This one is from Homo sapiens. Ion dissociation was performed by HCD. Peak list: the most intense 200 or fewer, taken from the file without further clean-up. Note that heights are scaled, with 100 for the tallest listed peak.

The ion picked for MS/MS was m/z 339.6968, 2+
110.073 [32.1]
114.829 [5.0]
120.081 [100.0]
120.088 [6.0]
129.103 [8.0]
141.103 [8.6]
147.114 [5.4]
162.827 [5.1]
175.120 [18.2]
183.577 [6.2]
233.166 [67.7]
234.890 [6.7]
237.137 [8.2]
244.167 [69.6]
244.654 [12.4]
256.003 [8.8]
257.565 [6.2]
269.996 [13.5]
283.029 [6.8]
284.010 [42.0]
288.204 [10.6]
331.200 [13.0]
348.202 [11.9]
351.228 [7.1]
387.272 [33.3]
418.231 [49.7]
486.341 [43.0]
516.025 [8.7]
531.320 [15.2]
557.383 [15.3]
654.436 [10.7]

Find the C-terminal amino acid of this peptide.
Residue: lysine (K).

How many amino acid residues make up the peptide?
6 residues long.

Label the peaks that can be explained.
120.081 = F immonium, 129.103 = y1-H2O, 147.114 = y1, 233.166 = a2, 244.167 = y2, 331.200 = y3, 418.231 = y4, 531.320 = y5

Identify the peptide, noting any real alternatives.
FISSPK - 90%; alternatively FLSSPK - 10%
These differ only by I and L, which have the same mass.

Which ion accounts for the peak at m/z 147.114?
For m/z 147.114, the assignment is y1: the last residue (K), charge 1+.

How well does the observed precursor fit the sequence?
Calculated m/z: 339.6947; error: +6.2 ppm.